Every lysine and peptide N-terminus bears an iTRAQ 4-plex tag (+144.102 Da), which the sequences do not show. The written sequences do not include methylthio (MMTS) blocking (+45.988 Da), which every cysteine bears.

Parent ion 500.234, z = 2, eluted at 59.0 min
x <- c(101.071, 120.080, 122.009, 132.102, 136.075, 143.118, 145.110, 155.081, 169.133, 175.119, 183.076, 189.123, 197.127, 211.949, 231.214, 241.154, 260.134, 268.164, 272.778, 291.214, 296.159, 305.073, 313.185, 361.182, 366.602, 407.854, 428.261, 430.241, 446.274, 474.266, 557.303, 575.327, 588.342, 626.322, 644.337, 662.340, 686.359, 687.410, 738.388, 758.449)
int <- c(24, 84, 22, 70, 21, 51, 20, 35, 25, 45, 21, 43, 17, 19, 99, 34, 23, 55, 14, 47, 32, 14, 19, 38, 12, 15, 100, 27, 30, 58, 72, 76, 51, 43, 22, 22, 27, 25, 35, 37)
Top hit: DTLTSCGL
Posterior probability: 99%
PTMs: only the fixed ones; Chemical formula: C37[13C]3H70N9[15N]O15S2; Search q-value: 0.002; Observed mass: 998.453 Da; Residues whose order the peaks leave open: T4-S5
Assigned peaks: 557.303 b4-H2O | 132.102 y1 | 474.266 b3 | 189.123 y2 | 361.182 b2 | 446.274 a3 | 260.134 b1 | 644.337 b5-H2O | 662.340 b5 | 145.110 tag ion

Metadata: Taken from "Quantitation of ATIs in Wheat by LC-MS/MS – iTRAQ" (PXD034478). The study's record names Triticum aestivum and Triticum turgidum subsp. durum. Amylase/trypsin inhibitors (ATIs) were silenced in common wheat (Bobwhite, by RNAi) and durum wheat (Svevo, by CRISPR-Cas9 editing), and controls and silenced lines were compared by several LC-MS/MS quantitation approaches. In this iTRAQ dataset each durum or common wheat repetition combined the control cultivar (two channels) and one silenced line (two channels) in a 4-plex, fractionated into 12 high-pH fractions. Experimental condition: material: wholemeal flour (grain); extract: total extractable protein (50% 1-propanol, Tris-HCl, DTT), tryptic peptides; itraq mix: control cultivar (114, 116) and ATI-silenced line (115, 117). Protein cleavage by trypsin. The peptides were measured on Q Exactive HF.